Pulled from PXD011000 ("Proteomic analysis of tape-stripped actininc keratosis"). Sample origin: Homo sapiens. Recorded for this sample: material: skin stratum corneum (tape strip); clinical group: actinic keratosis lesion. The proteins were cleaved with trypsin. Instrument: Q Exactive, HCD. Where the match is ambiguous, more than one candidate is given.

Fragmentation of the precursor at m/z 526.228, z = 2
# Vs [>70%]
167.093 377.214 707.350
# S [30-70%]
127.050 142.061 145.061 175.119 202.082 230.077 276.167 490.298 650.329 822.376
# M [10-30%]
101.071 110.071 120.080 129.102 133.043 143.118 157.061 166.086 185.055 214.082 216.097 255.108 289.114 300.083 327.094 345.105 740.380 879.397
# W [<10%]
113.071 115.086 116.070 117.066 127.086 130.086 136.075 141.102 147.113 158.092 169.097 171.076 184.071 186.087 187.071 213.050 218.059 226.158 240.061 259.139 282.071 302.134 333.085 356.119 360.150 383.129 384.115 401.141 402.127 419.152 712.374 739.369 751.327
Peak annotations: 175.119 -> y1 +R; 276.167 -> y2 +T; 377.214 -> y3 +T; 490.298 -> y4 +I; 650.329 -> y5 +C[Carbamidomethyl]; 707.350 -> y6 +G; 822.376 -> y7 +D; 879.397 -> y8 +G; 230.077 -> b2 +[Carbamidomethyl]-DG; 345.105 -> b3 +D; 402.127 -> b4 +G; 158.092 -> y1-NH3; 259.139 -> y2-NH3; 327.094 -> b3-H2O; 384.115 -> b4-H2O; 145.061 -> a1; 202.082 -> a2; 218.059 -> int(GC[Carbamidomethyl]); 333.085 -> int(DGC[Carbamidomethyl]); 133.043 -> imm C(cam)
Peptide: [Carbamidomethyl]-DGDGC[Carbamidomethyl]ITTR (0.80); D[Carbamidomethyl]GDGC[Carbamidomethyl]ITTR (0.05)
The fragments leave the site open.
Protein match: Calmodulin-like protein 3 (CALML3, P27482)
Position in protein: 23-31
Organism: Homo sapiens